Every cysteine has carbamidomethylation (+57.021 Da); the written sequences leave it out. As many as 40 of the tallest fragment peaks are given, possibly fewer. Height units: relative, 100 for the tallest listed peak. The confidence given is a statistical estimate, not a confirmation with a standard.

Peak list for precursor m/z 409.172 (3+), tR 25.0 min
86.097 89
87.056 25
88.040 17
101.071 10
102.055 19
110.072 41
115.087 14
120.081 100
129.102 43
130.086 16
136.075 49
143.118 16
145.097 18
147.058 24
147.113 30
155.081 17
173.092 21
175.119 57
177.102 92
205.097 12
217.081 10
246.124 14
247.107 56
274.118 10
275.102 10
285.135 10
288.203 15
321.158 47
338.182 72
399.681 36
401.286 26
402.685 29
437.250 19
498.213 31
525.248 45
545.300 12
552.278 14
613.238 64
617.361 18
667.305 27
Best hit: NCFHDDVYR - 99%
Modifications: only the fixed ones
Matched intensity: 39%
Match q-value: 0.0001
Species: Toxoplasma gondii
Measured neutral mass: 1224.494 Da
Residues the ladder does not order: N1-F3
Ion assignments:
86.097 89 ?
87.056 25 a1
88.040 17 Imm-D
101.071 10 ?
102.055 19 ?
110.072 41 Imm-H
115.087 14 ?
120.081 100 Imm-F
129.102 43 ?
130.086 16 ?
136.075 49 Imm-Y
143.118 16 ?
145.097 18 ?
147.058 24 ?
147.113 30 ?
155.081 17 ?
173.092 21 ?
175.119 57 y1
177.102 92 ?
205.097 12 ?
217.081 10 ?
246.124 14 ?
247.107 56 ?
274.118 10 ?
275.102 10 ?
285.135 10 ?
288.203 15 ?
321.158 47 y2-NH3
338.182 72 y2
399.681 36 ?
401.286 26 ?
402.685 29 y6^2+
437.250 19 y3
498.213 31 ?
525.248 45 ?
545.300 12 ?
552.278 14 y4
613.238 64 ?
617.361 18 ?
667.305 27 y5

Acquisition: The sample analysed here came from Toxoplasma gondii GT1. RON4 immunoprecipitate run into SDS-PAGE gel, in-gel trypsin digestion, nanoLC (Easy nLC 1000, C18) on Q Exactive Plus Orbitrap. The peptides come from proteins digested with trypsin. For these measurements the instrument was Q Exactive Plus.